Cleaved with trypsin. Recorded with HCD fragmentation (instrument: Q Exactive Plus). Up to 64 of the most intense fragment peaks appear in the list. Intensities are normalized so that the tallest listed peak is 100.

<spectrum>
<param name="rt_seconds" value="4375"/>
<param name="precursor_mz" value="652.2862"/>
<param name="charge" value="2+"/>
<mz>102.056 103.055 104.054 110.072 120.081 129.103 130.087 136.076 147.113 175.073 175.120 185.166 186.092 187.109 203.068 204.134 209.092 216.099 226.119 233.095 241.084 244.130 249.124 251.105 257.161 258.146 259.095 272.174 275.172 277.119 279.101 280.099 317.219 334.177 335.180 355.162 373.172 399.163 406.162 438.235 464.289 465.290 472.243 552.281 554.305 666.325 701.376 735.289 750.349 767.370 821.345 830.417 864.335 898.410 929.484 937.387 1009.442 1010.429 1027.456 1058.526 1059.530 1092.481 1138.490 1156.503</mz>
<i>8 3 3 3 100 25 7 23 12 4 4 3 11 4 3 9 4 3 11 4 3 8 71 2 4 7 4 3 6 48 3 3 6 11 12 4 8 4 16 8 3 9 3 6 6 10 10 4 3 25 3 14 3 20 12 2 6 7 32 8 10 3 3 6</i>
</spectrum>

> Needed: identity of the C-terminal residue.
Lysine (K).

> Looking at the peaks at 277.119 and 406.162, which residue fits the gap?
For a gap of 129.043, the match is glutamate (E), with residue mass 129.043.

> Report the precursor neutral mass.
1302.558 Da. Working: subtract the proton mass 1.00728 from the m/z, then multiply by 2.

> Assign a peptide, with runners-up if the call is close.
FEEMTNNYQK
Confidence in the match: very high

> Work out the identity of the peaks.
mz,ion
120.081,F immonium
249.124,a2
277.119,b2
1027.456,y8
129.103,y1-H2O
767.370,y6
136.076,Y immonium
898.410,y7
406.162,b3
147.113,y1
666.325,y5
102.056,E immonium
438.235,y3
130.087,y1-NH3
1010.429,y8-NH3
258.146,y2-NH3
275.172,y2
1009.442,y8-H2O
552.281,y4
1156.503,y9
233.095,internal-MT
257.161,y2-H2O
259.095,internal-EE
104.054,M immonium
750.349,y6-NH3
241.084,internal-EE-H2O
1138.490,y9-H2O
216.099,internal-TN

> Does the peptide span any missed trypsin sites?
Missed cleavages: none.

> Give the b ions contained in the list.
b2 and b3.